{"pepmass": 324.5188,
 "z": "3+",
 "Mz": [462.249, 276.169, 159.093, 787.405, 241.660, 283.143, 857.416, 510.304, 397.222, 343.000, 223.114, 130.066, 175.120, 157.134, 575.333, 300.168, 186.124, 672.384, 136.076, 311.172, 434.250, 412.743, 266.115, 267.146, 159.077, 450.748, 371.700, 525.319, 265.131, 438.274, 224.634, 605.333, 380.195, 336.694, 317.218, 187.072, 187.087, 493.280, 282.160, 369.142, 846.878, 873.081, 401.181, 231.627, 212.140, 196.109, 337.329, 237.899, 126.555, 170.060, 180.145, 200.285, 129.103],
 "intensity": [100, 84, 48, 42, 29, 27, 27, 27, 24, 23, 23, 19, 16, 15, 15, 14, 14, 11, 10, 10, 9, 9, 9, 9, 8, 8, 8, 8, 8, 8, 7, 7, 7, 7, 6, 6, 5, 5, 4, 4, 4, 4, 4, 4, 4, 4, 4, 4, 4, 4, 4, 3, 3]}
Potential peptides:
- [+57.0215]-NKPLWTR: 0.60
- NK[+57.0215]PLWTR: 0.05
Peak identities under the best match: 462.249 y3 | 276.169 y2 | 159.093 W immonium | 283.143 b2-NH3 | 510.304 b4 | 397.222 b3 | 223.114 y3-NH3^2 | 175.120 y1 | 575.333 y4 | 300.168 b2 | 672.384 y5 | 525.319 KPLW internal | 380.195 b3-NH3 | 336.694 y5^2 | 493.280 b4-NH3 | 282.160 b2-H2O | 231.627 y3^2

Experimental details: Sample from Diplonema papillatum. Nitrogen cavitation lysis, sucrose gradient separation of cytosol and mitochondria; urea lysis, reduction, alkylation, trypsin digestion, C18 microtip cleanup; nanoLC C18 2 h gradient, Orbitrap Elite DDA Top15 HCD, label-free. Experimental condition: strain: ATCC 50162; material: cells; medium: ocean salt medium with 1% horse serum and 0.04% yeast extract; time: late exponential phase. The peptides come from proteins digested with trypsin. Data were collected on LTQ Orbitrap Elite. Peaks come from MaxQuant's processed lists, in which most multiply charged fragments are given as 1+.